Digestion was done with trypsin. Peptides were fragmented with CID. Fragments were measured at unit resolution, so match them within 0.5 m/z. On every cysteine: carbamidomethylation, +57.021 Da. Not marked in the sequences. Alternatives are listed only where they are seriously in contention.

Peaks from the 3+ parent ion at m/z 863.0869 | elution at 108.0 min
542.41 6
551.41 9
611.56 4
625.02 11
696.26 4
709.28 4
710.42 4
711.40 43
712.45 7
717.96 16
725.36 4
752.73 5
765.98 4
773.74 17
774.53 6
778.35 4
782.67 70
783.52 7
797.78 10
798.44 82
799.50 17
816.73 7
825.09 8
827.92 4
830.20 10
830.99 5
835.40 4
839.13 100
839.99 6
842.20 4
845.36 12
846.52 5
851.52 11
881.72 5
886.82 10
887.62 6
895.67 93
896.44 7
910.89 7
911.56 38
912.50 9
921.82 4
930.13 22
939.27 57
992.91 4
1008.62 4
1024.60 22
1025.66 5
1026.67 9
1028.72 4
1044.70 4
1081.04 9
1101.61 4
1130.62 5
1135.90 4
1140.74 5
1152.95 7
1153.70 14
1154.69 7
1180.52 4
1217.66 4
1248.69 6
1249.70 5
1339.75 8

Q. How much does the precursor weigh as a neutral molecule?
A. (m/z − 1.00728) × 3 = 2586.239 Da.

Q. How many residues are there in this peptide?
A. Its length is 23 residues.

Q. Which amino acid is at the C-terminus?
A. Lysine, symbol K.

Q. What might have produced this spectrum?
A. NNGGGHLNHSLFWELLSPNSEEK(+8.01)
Probability correct: 99%

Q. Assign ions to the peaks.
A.
551.41 b11++
625.02 b12++
711.40 y6+
712.45 y6+ M+1
717.96 b13++
782.67 b14++
798.44 y7+
799.50 y7+ M+1
830.20 b15-H2O++
839.13 b15++
895.67 b16++
911.56 y8+
930.13 b17-H2O++
939.27 b17++
1024.60 y9+
1025.66 y9+ M+1
1044.70 b19++
1101.61 b11+
1153.70 y10+
1154.69 y10+ M+1
1248.69 b12+
1249.70 b12+ M+1
1339.75 y11+

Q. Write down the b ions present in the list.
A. b11, b12, b13, b14, b15, b16, b17 and b19.

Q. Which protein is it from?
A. Superoxide dismutase [Mn/Fe] 1 (sodA, P0A0J1), residues 73 to 95.

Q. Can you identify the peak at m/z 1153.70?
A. You are looking at y10+ at m/z 1153.70, which corresponds to the last 10 residues (ELLSPNSEEK), charge 1+.